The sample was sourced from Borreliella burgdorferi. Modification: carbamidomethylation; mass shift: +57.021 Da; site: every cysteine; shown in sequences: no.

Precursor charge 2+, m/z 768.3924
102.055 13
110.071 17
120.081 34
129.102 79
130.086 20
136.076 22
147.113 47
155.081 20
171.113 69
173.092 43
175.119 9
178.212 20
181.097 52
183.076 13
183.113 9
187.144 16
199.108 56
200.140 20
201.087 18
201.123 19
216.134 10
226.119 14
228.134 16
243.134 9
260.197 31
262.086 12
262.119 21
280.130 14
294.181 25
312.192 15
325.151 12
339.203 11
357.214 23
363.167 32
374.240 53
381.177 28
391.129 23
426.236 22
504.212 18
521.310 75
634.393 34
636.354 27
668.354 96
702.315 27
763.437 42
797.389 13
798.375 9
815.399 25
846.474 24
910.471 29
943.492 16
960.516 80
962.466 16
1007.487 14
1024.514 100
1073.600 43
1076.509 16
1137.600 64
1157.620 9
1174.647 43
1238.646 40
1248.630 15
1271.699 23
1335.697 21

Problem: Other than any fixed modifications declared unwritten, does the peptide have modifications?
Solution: Affirmative: oxidation on M7.

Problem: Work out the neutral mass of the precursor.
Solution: Mass (neutral) 1534.770 Da, computed as (m/z − 1.00728) × 2.

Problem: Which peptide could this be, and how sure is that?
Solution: EAPTLNM(ox)EIFNLK
Estimated probability: 99%

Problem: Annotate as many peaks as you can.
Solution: 147.113 y1; 260.197 y2; 374.240 y3; 521.310 y4; 634.393 y5; 763.437 y6; 910.471 y7; 1024.514 y8; 1137.600 y9; 1238.646 y10; 1335.697 y11; 668.354 y11^2+; 201.087 b2; 129.102 y1-H2O; 130.086 y1-NH3; 357.214 y3-NH3; 846.474 y7-CH4SO; 960.516 y8-CH4SO; 1007.487 y8-NH3; 1073.600 y9-CH4SO; 1174.647 y10-CH4SO; 1271.699 y11-CH4SO; 636.354 y11-CH4SO^2+; 183.076 b2-H2O; 280.130 b3-H2O; 381.177 b4-H2O; 102.055 a1; 173.092 a2; 171.113 internal-PT-CO; 181.097 internal-PT-H2O; 199.108 internal-PT; 200.140 internal-LN-CO; 228.134 internal-LN; 243.134 internal-EI; 262.086 internal-NM(ox); 262.119 internal-FN; 294.181 internal-PTL-H2O; 312.192 internal-PTL; 391.129 internal-NM(ox)E; 426.236 internal-PTLN; 504.212 internal-LNM(ox)E; 702.315 internal-PTLNM(ox)E; 120.081 imm. F

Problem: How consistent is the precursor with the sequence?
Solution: Calc. m/z 768.3923, error +0.1 ppm.

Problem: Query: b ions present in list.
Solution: b2.